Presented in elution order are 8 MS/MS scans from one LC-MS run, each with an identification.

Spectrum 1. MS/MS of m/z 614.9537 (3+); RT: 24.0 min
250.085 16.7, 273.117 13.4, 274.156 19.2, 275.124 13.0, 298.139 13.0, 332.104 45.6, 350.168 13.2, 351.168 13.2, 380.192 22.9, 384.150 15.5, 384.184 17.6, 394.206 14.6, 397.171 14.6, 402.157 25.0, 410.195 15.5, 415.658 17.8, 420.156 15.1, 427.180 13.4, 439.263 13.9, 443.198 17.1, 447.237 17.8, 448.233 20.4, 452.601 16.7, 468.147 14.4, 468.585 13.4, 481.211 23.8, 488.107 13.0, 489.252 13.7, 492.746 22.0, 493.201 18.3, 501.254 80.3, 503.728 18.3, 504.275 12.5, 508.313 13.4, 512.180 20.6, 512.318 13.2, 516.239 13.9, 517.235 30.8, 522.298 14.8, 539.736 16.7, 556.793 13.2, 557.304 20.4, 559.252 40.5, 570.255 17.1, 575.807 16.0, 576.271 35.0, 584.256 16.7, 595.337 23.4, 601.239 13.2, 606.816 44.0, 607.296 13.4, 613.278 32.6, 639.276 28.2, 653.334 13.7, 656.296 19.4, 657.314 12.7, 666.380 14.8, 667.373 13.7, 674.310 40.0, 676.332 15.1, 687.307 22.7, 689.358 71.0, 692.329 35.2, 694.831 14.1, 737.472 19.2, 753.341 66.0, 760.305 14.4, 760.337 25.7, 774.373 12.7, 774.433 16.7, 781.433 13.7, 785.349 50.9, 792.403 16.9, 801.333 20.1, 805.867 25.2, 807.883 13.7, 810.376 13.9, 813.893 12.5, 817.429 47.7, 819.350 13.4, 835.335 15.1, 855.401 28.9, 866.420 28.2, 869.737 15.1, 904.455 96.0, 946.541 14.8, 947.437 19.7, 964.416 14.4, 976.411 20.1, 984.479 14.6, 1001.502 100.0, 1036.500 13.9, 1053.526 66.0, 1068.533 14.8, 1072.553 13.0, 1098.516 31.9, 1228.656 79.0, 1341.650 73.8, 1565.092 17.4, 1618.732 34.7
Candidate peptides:
- TDDVAC[Carbamidomethyl]KGESGGASYVVK (90%)
Molecular formula: C76H123N21O30S; Precursor error: -3.9 ppm; Protein match: C3/C5 convertase (LOC113038496, A0A6P6IVN0)
Assignments: 508.313 = y4, 595.337 = y5 +S, 666.380 = y6 +A, 1053.526 = y11, 1341.650 = y13 +C[Carbamidomethyl]K, 813.893 = y16^2 +DVA, 332.104 = b3 +TDD, 976.411 = b9, 1036.500 = y11-NH3

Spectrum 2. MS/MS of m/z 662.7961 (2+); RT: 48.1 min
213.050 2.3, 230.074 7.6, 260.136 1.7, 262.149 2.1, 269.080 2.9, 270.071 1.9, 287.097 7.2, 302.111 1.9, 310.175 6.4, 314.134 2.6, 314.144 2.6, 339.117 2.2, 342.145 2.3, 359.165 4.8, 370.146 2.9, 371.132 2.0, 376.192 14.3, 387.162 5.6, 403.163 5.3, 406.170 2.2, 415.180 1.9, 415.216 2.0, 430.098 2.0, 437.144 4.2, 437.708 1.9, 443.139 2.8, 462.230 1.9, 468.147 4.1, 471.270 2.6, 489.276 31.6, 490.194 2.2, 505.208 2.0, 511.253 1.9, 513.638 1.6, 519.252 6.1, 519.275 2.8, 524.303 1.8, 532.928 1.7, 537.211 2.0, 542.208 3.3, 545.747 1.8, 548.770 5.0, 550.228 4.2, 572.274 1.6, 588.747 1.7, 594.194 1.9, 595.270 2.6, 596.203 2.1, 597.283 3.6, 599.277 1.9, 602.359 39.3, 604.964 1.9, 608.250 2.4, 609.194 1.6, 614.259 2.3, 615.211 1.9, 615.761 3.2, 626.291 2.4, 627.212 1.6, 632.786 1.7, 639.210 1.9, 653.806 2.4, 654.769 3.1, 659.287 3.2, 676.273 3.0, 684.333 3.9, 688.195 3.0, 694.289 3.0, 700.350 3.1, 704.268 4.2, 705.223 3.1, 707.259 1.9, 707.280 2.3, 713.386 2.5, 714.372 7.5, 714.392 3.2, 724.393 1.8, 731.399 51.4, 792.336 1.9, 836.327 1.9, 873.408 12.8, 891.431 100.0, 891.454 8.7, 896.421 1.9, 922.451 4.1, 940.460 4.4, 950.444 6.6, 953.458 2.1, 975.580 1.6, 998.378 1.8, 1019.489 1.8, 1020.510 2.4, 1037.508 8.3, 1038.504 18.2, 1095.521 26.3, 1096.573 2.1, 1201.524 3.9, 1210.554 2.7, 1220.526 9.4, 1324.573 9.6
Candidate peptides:
- NDGFC[Carbamidomethyl]EIINSR (99%)
Molecular formula: C54H85N17O20S; Precursor error: -7.6 ppm; Protein match: Lactadherin-like isoform X1 (LOC113066877, A0A6P6MDZ2)
Assignments: 262.149 = y2 +SR, 376.192 = y3 +N, 489.276 = y4 +I, 602.359 = y5 +I, 731.399 = y6 +E, 891.431 = y7 +C[Carbamidomethyl], 1038.504 = y8 +F, 1095.521 = y9 +G, 1210.554 = y10 +D, 230.074 = b2 +ND, 287.097 = b3 +G, 594.194 = b5 +FC[Carbamidomethyl], 836.327 = b7 +EI, 359.165 = y3-NH3, 471.270 = y4-H2O, 713.386 = y6-H2O, 714.372 = y6-NH3, 437.708 = y7-NH3^2, 213.050 = b2-NH3, 270.071 = b3-NH3, 705.223 = b6-H2O, 403.163 = internal C[Carbamidomethyl]EI, 437.144 = internal FC[Carbamidomethyl]E, 550.228 = internal FC[Carbamidomethyl]EI

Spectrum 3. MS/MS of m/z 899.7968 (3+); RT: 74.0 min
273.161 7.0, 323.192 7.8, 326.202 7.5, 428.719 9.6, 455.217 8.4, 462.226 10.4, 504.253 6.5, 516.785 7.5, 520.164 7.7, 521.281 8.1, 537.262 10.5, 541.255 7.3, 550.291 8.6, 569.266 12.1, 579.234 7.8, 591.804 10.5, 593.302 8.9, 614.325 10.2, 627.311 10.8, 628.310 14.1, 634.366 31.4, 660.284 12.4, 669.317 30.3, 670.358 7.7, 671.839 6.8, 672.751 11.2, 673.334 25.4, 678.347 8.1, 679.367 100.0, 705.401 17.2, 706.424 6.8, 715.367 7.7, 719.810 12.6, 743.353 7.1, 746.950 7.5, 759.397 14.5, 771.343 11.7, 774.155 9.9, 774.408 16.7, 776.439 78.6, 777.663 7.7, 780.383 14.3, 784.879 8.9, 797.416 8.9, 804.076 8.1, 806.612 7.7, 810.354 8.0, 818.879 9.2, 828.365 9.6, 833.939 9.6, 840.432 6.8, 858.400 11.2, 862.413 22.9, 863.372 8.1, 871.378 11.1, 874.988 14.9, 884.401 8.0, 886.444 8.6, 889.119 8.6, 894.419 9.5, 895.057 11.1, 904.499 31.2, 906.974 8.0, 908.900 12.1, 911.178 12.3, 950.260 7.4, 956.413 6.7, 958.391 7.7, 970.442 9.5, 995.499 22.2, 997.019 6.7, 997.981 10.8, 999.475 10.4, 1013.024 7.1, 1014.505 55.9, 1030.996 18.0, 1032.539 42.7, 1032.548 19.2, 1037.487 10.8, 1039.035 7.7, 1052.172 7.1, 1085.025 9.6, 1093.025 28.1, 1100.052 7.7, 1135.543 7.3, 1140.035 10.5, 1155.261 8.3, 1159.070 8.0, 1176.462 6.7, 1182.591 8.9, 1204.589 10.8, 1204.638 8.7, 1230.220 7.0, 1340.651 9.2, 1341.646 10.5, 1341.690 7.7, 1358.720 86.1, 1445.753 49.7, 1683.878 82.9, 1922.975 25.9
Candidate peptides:
- SAIIQC[Carbamidomethyl]VNQPAASPEVQQAAIQAFR (99%)
Molecular formula: C116H189N35O37S; Precursor error: -0.7 ppm
Assignments: 521.281 = y4, 634.366 = y5 +I, 705.401 = y6 +A, 776.439 = y7 +A, 904.499 = y8 +Q, 1032.548 = y9 +Q, 516.785 = y9^2, 679.367 = y12^2 +PEV, 1683.878 = y16, 1013.024 = y19^2 +VNQ, 673.334 = b6, 886.444 = b8 +VN, 1014.505 = b9 +Q, 1182.591 = b11 +PA, 1340.651 = b13 +AS, 504.253 = y4-NH3, 670.358 = y12-H2O^2, 833.939 = y16-NH3^2, 1341.646 = b13 13C

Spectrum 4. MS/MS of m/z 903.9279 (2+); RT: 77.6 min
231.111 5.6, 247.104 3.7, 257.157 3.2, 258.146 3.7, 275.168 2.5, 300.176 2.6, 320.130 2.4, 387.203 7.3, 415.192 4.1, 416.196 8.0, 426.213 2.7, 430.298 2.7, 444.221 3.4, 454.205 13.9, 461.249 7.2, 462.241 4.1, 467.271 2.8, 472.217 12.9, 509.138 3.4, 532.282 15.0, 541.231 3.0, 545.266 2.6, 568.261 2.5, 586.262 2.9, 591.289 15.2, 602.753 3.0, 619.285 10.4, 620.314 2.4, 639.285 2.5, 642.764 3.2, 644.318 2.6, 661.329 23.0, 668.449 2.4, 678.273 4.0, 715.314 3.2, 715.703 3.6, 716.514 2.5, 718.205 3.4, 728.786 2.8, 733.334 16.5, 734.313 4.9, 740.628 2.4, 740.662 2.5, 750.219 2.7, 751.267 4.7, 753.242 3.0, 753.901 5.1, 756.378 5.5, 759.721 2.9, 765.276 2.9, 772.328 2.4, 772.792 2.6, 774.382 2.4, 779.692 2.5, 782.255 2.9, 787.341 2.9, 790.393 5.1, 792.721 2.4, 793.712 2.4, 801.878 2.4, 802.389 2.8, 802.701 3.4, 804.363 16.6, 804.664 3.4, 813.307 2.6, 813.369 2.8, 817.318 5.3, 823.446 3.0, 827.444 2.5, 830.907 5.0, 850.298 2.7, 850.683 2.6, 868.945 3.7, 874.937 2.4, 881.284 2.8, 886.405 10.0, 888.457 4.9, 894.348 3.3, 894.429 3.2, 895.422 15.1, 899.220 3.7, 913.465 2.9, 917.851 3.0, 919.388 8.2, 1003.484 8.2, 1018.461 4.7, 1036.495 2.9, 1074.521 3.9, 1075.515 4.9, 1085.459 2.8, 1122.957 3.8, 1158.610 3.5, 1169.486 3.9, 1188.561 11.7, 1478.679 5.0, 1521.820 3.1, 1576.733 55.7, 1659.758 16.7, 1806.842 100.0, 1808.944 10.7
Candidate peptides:
- FGPSGFNPDVQEAWQK (99%)
Molecular formula: C83H115N21O25; Precursor error: +2.2 ppm; Protein match: Beta-globin (Q98852)
Assignments: 275.168 = y2 +QK, 461.249 = y3 +W, 532.282 = y4 +A, 661.329 = y5 +E, 888.457 = y7 +VQ, 1003.484 = y8 +D, 801.878 = y14^2, 1659.758 = y15 +G, 804.363 = b8, 919.388 = b9 +D, 1018.461 = b10 +V, 257.157 = y2-H2O, 258.146 = y2-NH3, 444.221 = y3-NH3, 787.341 = b8-NH3, 895.422 = parent-NH3^2, 1806.842 = parent

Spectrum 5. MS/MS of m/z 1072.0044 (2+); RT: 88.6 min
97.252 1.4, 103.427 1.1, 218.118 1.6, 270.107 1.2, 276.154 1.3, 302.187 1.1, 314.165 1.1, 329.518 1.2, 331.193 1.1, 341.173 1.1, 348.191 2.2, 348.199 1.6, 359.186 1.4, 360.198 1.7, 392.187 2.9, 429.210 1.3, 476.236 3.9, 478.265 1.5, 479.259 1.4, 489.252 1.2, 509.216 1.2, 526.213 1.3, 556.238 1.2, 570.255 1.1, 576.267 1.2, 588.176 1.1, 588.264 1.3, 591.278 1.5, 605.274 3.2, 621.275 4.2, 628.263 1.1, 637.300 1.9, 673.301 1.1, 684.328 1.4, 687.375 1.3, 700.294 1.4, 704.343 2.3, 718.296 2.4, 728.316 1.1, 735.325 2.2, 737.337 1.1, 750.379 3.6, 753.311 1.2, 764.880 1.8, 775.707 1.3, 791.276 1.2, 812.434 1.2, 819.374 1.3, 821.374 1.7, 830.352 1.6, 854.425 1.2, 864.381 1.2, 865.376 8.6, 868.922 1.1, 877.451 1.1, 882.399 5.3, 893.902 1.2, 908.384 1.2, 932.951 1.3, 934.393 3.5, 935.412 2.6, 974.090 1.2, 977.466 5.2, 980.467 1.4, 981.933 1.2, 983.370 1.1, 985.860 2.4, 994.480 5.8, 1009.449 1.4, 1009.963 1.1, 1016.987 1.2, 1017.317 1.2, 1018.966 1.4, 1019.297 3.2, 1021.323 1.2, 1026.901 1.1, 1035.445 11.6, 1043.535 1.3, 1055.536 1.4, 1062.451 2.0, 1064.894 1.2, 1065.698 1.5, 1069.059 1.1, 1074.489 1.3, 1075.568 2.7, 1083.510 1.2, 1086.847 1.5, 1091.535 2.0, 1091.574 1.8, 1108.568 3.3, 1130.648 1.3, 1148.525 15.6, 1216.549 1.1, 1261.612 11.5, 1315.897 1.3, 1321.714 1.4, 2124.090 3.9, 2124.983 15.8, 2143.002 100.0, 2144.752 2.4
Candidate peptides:
- SGTIFDNFLITDDVEEAEK (99%)
Molecular formula: C94H143N21O36; Precursor error: -2.9 ppm
Assignments: 276.154 = y2 +EK, 476.236 = y4 +EA, 605.274 = y5 +E, 704.343 = y6 +V, 819.374 = y7 +D, 934.393 = y8 +D, 1035.445 = y9 +T, 1148.525 = y10 +I, 1261.612 = y11 +L, 359.186 = b4, 735.325 = b7 +FDN, 882.399 = b8 +F, 1108.568 = b10 +LI, 509.216 = y9-H2O^2, 718.296 = b7-NH3, 864.381 = b8-H2O, 865.376 = b8-NH3, 977.466 = b9-H2O, 1091.535 = b10-NH3, 331.193 = a4, 2143.002 = parent

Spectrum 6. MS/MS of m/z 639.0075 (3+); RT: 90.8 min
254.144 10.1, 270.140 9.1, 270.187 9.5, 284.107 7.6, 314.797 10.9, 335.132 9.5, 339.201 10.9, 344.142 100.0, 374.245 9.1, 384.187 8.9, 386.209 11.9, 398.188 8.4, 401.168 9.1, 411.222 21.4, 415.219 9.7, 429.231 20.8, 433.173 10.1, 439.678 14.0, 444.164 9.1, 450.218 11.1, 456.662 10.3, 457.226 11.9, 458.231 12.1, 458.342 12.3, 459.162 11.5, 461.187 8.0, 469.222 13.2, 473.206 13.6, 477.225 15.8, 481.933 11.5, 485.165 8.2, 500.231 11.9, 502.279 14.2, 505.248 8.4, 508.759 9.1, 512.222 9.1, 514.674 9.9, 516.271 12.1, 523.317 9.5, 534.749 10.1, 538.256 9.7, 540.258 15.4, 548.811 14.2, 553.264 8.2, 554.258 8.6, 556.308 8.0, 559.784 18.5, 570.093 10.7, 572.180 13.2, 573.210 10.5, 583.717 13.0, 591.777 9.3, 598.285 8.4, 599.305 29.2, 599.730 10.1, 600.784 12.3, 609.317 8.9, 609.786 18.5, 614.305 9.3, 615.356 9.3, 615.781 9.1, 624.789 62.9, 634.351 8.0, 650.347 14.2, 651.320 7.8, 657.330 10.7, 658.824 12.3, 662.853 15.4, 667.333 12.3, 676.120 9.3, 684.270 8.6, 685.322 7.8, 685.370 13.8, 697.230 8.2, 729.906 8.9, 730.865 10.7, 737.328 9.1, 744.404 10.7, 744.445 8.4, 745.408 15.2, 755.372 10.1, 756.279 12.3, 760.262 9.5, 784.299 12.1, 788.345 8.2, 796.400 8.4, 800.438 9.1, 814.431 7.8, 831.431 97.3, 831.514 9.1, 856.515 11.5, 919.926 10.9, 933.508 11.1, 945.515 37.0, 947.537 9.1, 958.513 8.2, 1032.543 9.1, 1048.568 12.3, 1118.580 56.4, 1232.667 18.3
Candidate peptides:
- IDDLVGALSSLSELHAFK (99%)
Molecular formula: C86H139N21O28; Precursor error: -4.8 ppm; Protein match: Hemoglobin subunit alpha (hba, B0BL34)
Assignments: 502.279 = y4, 615.356 = y5 +L, 744.404 = y6 +E, 831.431 = y7 +S, 516.271 = y9^2 +SL, 1118.580 = y10 +S, 729.906 = y14^2, 344.142 = b3 +IDD, 457.226 = b4 +L, 556.308 = b5 +V, 429.231 = a4

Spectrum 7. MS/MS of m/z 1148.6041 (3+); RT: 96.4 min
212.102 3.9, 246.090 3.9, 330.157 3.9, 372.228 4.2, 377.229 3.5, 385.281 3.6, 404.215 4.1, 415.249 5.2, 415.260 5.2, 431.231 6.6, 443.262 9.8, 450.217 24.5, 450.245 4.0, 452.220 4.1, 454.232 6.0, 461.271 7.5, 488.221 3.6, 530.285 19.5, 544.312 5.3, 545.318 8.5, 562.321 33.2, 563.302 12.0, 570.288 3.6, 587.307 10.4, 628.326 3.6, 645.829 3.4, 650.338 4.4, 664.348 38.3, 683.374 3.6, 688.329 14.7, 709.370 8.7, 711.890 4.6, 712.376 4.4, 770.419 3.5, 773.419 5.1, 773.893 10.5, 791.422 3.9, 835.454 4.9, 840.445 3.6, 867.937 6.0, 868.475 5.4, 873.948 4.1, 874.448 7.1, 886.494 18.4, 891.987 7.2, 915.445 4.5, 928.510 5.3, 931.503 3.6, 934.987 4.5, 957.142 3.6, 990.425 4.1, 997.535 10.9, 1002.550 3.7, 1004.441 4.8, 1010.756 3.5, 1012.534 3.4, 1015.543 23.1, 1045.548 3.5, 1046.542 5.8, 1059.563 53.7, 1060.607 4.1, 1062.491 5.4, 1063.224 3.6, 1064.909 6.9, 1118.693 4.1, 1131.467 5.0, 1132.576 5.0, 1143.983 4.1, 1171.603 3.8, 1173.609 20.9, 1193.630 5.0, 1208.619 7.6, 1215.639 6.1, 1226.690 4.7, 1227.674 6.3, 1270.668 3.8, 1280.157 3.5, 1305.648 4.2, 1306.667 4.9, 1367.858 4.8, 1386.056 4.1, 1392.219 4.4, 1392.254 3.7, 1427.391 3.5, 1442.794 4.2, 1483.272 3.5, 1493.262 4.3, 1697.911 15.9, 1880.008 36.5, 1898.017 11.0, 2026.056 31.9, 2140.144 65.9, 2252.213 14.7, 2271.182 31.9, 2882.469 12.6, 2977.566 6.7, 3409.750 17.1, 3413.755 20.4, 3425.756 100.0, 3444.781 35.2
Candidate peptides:
- IFSLTPNLEPLSQSGITVEIMNPQGITISSEK (90%)
Molecular formula: C152H251N37O51S; Precursor error: -0.0 ppm; Protein match: Complement C3-like (LOC113097363, A0A6P6PBH0)
Assignments: 450.217 = y4, 563.302 = y5 +I, 664.348 = y6 +T, 1059.563 = y10, 530.285 = y10^2, 1173.609 = y11 +N, 587.307 = y11^2, 709.370 = y13^2 +IM, 773.893 = y14^2 +E, 873.948 = y16^2 +TV, 2882.469 = y27, 461.271 = b4, 562.321 = b5 +T, 773.419 = b7 +PN, 886.494 = b8 +L, 1015.543 = b9 +E, 1697.911 = b16, 1898.017 = b18 +TV, 2140.144 = b20 +EI, 2271.182 = b21 +M, 443.262 = b4-H2O, 544.312 = b5-H2O, 997.535 = b9-H2O, 1880.008 = b18-H2O, 2977.566 = b28-NH3, 212.102 = internal PN, 246.090 = internal MN, 570.288 = internal PLSQSG, 874.448 = y16^2 13C

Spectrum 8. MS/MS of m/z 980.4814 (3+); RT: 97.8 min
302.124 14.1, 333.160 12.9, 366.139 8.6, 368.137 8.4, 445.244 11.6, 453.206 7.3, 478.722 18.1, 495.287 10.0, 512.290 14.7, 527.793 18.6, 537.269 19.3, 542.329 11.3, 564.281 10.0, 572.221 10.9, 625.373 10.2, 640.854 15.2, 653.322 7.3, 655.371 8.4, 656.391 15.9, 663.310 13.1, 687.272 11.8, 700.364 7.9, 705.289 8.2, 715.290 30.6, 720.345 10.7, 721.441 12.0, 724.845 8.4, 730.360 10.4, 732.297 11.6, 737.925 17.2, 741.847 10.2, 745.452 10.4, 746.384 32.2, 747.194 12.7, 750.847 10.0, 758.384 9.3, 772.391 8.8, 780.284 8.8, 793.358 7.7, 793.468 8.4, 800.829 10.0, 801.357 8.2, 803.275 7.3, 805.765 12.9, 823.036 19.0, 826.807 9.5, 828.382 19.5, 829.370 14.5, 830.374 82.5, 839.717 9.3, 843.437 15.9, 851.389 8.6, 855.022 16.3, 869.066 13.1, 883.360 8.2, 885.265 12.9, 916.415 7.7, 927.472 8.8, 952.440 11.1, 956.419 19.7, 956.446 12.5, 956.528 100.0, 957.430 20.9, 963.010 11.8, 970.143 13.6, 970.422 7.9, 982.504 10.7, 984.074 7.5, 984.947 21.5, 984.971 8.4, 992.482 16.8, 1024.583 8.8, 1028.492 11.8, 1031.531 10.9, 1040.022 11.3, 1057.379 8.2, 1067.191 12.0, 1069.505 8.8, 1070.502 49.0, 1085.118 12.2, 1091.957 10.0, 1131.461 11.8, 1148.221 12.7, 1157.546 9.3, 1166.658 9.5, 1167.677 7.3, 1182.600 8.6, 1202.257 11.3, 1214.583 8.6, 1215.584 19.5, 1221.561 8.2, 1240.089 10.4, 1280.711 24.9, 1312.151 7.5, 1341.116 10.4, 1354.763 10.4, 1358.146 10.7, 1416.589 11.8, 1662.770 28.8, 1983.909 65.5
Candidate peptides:
- MGIPLPYAIPINPDGSFSIQIDEDIHS (90%)
Molecular formula: C133H203N31O42S; Precursor error: -6.8 ppm
Assignments: 715.290 = y6, 828.382 = y7 +I, 956.419 = y8 +Q, 478.722 = y8^2, 1069.505 = y9 +I, 830.374 = y15^2, 1983.909 = y18 +PIN, 992.482 = y18^2, 1214.583 = y22^2, 512.290 = b5, 843.437 = b8 +PYA, 956.528 = b9 +I, 1166.658 = b11 +PI, 1280.711 = b12 +N, 453.206 = y4-H2O, 1040.022 = y19-H2O^2, 1157.546 = y21-NH3^2, 445.244 = internal LPYA, 537.269 = internal PINPD, 957.430 = y8 13C

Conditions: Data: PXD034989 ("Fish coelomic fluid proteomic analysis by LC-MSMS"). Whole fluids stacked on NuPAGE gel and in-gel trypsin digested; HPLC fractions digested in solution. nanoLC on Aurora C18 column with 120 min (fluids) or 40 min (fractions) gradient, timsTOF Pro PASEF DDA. The digestion used trypsin. The instrument used was timsTOF Pro.